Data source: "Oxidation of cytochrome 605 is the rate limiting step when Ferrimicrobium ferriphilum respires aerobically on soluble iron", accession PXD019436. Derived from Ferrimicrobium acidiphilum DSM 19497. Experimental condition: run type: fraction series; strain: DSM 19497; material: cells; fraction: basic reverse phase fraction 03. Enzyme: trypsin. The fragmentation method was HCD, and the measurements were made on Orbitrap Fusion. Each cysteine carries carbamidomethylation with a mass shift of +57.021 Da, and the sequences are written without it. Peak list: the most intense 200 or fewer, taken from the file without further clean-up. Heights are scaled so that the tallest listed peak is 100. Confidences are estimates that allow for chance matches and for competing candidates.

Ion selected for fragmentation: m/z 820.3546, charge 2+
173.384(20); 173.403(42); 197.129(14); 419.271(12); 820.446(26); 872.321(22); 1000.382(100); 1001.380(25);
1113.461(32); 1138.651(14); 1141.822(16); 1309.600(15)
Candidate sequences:
1. AGDSPVIGAGN[+0.9840]YCDSR (more likely than not)
Peak labels:
197.129: int PV
872.321: y7
1000.382: y9
1001.380: y9 iso1
1113.461: y10
1309.600: y12